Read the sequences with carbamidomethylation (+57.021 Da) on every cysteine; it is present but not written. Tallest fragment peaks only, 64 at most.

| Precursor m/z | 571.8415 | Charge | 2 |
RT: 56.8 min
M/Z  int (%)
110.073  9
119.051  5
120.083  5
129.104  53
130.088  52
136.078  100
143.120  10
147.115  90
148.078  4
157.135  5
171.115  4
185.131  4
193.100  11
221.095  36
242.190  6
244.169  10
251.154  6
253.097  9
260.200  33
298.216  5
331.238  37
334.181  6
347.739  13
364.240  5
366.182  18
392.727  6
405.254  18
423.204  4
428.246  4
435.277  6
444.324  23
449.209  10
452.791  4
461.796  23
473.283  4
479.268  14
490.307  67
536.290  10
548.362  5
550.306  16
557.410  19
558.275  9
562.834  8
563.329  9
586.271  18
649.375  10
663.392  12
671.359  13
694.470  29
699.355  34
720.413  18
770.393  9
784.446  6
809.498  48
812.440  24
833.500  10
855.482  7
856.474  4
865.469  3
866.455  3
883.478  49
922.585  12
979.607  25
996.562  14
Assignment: YGIDHLIALK
Assignment confidence: 99%
Competing matches: none close
Chemical formula: C54H87N13O14
Calculated monoisotopic mass: 1141.6495 Da
Mass error: +16.5 ppm
Explained intensity: 88%
Bonds covered: 9 of 9
Specificity: one end was not made by the enzyme
Marked peaks:
147.115	y1
260.200	y2
331.238	y3
444.324	y4
557.410	y5
694.470	y6
347.739	y6²⁺
809.498	y7
405.254	y7²⁺
922.585	y8
461.796	y8²⁺
979.607	y9
490.307	y9²⁺
221.095	b2
334.181	b3
449.209	b4
586.271	b5
699.355	b6
812.440	b7
883.478	b8
996.562	b9
129.104	y1-H2O
130.088	y1-NH3
242.190	y2-H2O
452.791	y8-H2O²⁺
865.469	b8-H2O
193.100	a2
558.275	a5
671.359	a6
784.446	a7
855.482	a8
562.834	prec-H2O²⁺
563.329	prec-NH3²⁺
143.120	int(GI-CO)
157.135	int(IA-CO)
171.115	int(GI)
185.131	int(IA)
251.154	int(HL)
253.097	int(DH)
298.216	int(LIA)
364.240	int(HLI)
366.182	int(IDH)
423.204	int(GIDH)
435.277	int(HLIA)
479.268	int(IDHL)
110.073	immonium H
136.078	immonium Y

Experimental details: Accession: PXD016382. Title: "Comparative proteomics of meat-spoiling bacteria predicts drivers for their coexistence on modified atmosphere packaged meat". Proteins were digested with trypsin. Instrument: Q Exactive HF-X; fragmentation: HCD.